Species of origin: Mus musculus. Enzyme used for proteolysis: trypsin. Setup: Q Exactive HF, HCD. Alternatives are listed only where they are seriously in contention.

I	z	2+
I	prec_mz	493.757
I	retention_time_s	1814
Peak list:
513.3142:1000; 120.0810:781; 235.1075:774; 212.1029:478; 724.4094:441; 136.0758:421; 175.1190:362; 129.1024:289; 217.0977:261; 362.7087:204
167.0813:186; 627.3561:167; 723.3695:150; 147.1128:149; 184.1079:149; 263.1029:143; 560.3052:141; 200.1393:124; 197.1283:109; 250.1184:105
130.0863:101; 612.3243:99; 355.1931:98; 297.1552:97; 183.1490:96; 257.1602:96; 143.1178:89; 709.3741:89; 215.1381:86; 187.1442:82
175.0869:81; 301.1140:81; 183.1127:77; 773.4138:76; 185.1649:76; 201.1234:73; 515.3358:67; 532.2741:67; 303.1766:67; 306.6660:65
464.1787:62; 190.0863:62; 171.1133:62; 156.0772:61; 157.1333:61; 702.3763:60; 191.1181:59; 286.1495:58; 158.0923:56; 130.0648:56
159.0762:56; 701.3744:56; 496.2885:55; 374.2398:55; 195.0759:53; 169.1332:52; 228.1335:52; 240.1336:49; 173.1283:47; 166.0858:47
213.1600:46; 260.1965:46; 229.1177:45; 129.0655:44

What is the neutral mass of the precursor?
The neutral mass is 985.499 Da, from (m/z − 1.00728) × 2.

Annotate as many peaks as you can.
  175.12 y1 +R
  303.18 y2 +Q
  513.31 y4 +PL
  257.16 y4 2+
  627.36 y5 +N
  724.41 y6 +P
  362.71 y6 2+
  263.10 b2 +FD
  158.09 y1-NH3
  286.15 y2-NH3
  496.29 y4-NH3
  235.11 a2
  184.11 int. PN-CO
  212.10 int. PN
  120.08 immonium F

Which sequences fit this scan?
  FDPNPLQR - 0.98

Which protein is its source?
Sodium-coupled monocarboxylate transporter 1 (Slc5a8, Q8BYF6), residues 232 to 239.

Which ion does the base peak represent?
m/z 513.3142: y4, the last 4 residues (PLQR), charge 1+.

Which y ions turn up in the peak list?
y1, y2, y4, y5 and y6.